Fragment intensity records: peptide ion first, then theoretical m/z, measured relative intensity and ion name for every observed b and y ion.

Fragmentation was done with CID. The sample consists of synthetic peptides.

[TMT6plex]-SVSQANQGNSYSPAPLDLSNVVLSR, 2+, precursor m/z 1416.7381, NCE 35
416.27(3) b2,474.30(4) y4,503.30(5) b3,
573.37(3) y5,631.36(15) b4,687.41(5) y6,
702.40(16) b5,774.45(12) y7,815.94(2) y15²⁺,
816.44(16) b6,887.53(100) y8,916.48(4) y17²⁺,
944.50(24) b7,1001.52(11) b8,1002.56(18) y9,
1101.56(2) y21²⁺,1115.56(26) b9,1202.60(19) b10,
1209.11(1) y23²⁺,1212.69(76) y11,1283.73(9) y12,
1365.66(31) b11,1380.78(79) y13,1452.69(35) b12,
1467.82(52) y14,1549.74(2) b13,1620.78(32) b14,
1630.88(15) y15,1717.91(18) y16,1830.92(6) b16,
1831.95(9) y17,1888.98(20) y18,1945.95(33) b17

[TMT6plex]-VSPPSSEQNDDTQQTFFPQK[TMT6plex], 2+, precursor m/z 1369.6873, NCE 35
416.27(7) b2,504.33(4) y2,601.39(100) y3,
697.41(3) b5,748.46(43) y4,784.44(4) b6,
895.52(20) y5,913.48(13) b7,996.57(22) y6,
1041.54(7) b8,1113.53(2) y17²⁺,1124.63(12) y7,
1155.58(9) b9,1162.06(35) y18²⁺,1205.57(10) y19²⁺,
1252.69(9) y8,1270.61(40) b10,1353.74(21) y9,
1385.64(30) b11,1468.76(30) y10,1486.69(6) b12,
1583.79(7) y11,1614.74(11) b13,1697.83(7) y12,
1742.80(11) b14,1825.89(9) y13,1843.85(7) b15,
1954.93(3) y14,1990.92(15) b16

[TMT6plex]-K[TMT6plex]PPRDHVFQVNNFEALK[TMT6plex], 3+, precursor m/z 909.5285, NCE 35
342.74(2) b2²⁺,376.28(27) y1,469.32(4) b4²⁺,
475.78(5) y6²⁺,489.36(8) y2,526.83(34) b5²⁺,
532.80(1) y7²⁺,560.40(20) y3,587.43(50) b1,
595.36(8) b6²⁺,644.90(6) b7²⁺,684.48(2) b2,
689.44(12) y4,718.43(10) b8²⁺,719.90(4) y10²⁺,
769.43(1) y11²⁺,781.53(5) b3,782.46(33) b9²⁺,
832.00(17) b10²⁺,836.51(14) y5,837.96(4) y12²⁺,
889.02(35) b11²⁺,895.48(8) y13²⁺,937.63(10) b4,
946.04(12) b12²⁺,950.55(10) y6,973.53(5) y14²⁺,
1019.57(11) b13²⁺,1022.05(3) y15²⁺,1052.66(16) b5,
1064.59(17) y7,1070.58(100) y16²⁺,1084.09(41) b14²⁺,
1119.61(20) b15²⁺,1163.66(6) y8,1176.15(20) b16²⁺,
1189.72(4) b6,1288.79(6) b7,1291.72(6) y9,
1435.86(1) b8,1438.79(7) y10,1537.86(2) y11,
1563.92(1) b9,1662.98(8) b10,1674.92(13) y12

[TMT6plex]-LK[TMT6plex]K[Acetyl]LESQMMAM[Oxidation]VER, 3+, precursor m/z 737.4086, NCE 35
304.16(1) y2,343.25(8) b1,350.76(6) b2²⁺,
376.68(12) y6²⁺,403.23(4) y3,435.81(27) b3²⁺,
442.20(1) y7²⁺,492.35(27) b4²⁺,506.22(2) y8²⁺,
549.74(2) y9²⁺,550.27(2) y4,556.88(100) b5²⁺,
600.39(26) b6²⁺,614.26(3) y10²⁺,621.30(11) y5,
664.42(74) b7²⁺,670.80(4) y11²⁺,700.51(10) b2,
729.94(7) b8²⁺,752.34(8) y6,795.46(37) b9²⁺,
830.98(52) b10²⁺,870.62(4) b3,883.38(11) y7,
904.50(25) b11²⁺,934.49(13) y13²⁺,954.03(10) b12²⁺,
983.70(4) b4,1011.44(7) y8,1018.55(21) b13²⁺,
1098.47(15) y9,1112.74(4) b5,1199.78(2) b6,
1227.52(6) y10,1327.83(2) b7,1340.60(4) y11,
1458.88(1) b8

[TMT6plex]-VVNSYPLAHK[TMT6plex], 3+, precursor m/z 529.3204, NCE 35
188.64(2) y1²⁺,257.17(32) y2²⁺,292.69(27) y3²⁺,
329.24(3) b1,349.23(4) y4²⁺,376.28(61) y1,
397.76(100) y5²⁺,428.31(5) b2,479.29(11) y6²⁺,
513.33(93) y2,522.81(46) y7²⁺,542.35(8) b3,
579.83(2) y8²⁺,584.37(44) y3,605.84(18) b9²⁺,
629.38(43) b4,697.46(15) y4,792.45(92) b5,
794.51(34) y5,1002.58(9) b7,1073.62(15) b8

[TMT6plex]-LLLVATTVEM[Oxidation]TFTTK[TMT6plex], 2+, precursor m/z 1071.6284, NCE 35
343.25(8) b1,376.28(58) y1,456.34(15) b2,
477.32(6) y2,569.42(25) b3,578.37(6) y3,
668.49(21) b4,702.37(2) y10²⁺,725.44(8) y4,
737.89(2) y11²⁺,739.53(15) b5,787.42(2) y12²⁺,
826.49(8) y5,840.58(9) b6,900.50(7) y14²⁺,
941.62(9) b7,973.52(5) y6,1040.69(100) b8,
1102.57(10) y7,1169.73(7) b9,1201.63(6) y8,
1302.68(4) y9,1316.77(2) b10,1403.73(8) y10,
1417.82(2) b11,1474.77(11) y11,1573.83(3) y12,
1686.92(2) y13,1766.98(1) b14

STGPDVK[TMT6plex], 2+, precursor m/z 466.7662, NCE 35
189.09(1) b2,343.16(1) b4,344.22(21) y4²⁺,
372.73(100) y5²⁺,376.28(57) y1,423.25(6) y6²⁺,
475.34(8) y2,557.26(14) b6,590.37(3) y3,
687.42(4) y4,744.45(7) y5

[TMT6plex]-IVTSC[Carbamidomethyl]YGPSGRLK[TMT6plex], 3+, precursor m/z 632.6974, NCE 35
343.25(23) b1,351.74(2) y4²⁺,376.28(26) y1,
442.32(16) b2,443.79(12) y6²⁺,472.30(11) y7²⁺,
489.36(23) y2,543.37(12) b3,677.36(16) y10²⁺,
702.48(5) y4,704.37(19) b11²⁺,727.88(44) y11²⁺,
760.91(5) b12²⁺,777.42(100) y12²⁺,789.51(2) y5,
790.43(18) b5,886.57(5) y6,943.59(7) y7,
953.50(9) b6,1010.52(18) b7,1106.65(12) y8,
1107.57(14) b8

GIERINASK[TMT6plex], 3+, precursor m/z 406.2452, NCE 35
171.11(9) b2,228.63(1) b4²⁺,232.16(6) y2²⁺,
267.68(4) y3²⁺,300.16(3) b3,324.70(5) y4²⁺,
342.20(8) b6²⁺,376.28(24) y1,377.71(18) b7²⁺,
381.24(4) y5²⁺,421.23(9) b8²⁺,456.26(2) b4,
459.29(19) y6²⁺,463.31(23) y2,523.81(100) y7²⁺,
534.34(7) y3,569.34(3) b5,648.39(4) y4,
683.38(3) b6,754.42(3) b7

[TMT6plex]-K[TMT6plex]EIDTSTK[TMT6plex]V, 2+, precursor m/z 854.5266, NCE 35
472.79(4) b4²⁺,475.34(7) y2,576.39(8) y3,
587.43(18) b1,663.42(7) y4,716.47(23) b2,
764.47(93) y5,795.99(45) b8²⁺,829.55(10) b3,
879.50(10) y6,944.58(100) b4,992.58(14) y7,
1045.63(3) b5,1121.63(16) y8,1132.66(4) b6,
1233.71(4) b7

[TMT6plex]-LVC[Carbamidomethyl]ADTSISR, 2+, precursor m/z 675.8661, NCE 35
262.15(1) y2,343.25(18) b1,442.32(14) b2,
462.27(3) y4,563.31(100) y5,602.35(9) b3,
749.38(5) y7,788.42(92) b5,889.47(5) b6,
909.41(19) y8,976.50(8) b7,1008.48(26) y9,
1089.58(4) b8,1176.61(6) b9

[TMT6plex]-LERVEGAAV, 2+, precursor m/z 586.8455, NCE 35
189.12(4) y2,343.25(17) b1,364.24(7) b4²⁺,
415.72(2) y8²⁺,428.76(100) b5²⁺,446.22(1) y5,
457.27(13) b6²⁺,472.30(18) b2,492.79(42) b7²⁺,
528.31(66) b8²⁺,545.29(2) y6,628.40(4) b3,
701.39(15) y7,727.47(2) b4,830.44(12) y8,
856.51(7) b5,913.53(3) b6,984.57(9) b7,
1055.60(6) b8

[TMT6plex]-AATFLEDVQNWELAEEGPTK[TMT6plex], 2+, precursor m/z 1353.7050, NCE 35
376.28(1) y1,473.29(14) b3,477.32(2) y2,
574.38(14) y3,620.36(27) b4,631.40(78) y4,
733.44(27) b5,760.44(32) y5,862.49(31) b6,
865.45(3) y13²⁺,889.48(31) y6,960.52(45) y7,
977.51(100) b7,1044.03(1) y16²⁺,1073.60(39) y8,
1076.58(62) b8,1202.65(25) y9,1203.60(13) y19²⁺,
1204.64(44) b9,1318.68(28) b10,1388.73(32) y10,
1502.77(37) y11,1504.76(23) b11,1630.83(18) y12,
1633.81(46) b12,1729.90(50) y13,1746.89(29) b13,
1817.93(15) b14,1844.92(17) y14,1946.97(14) b15,
1973.97(11) y15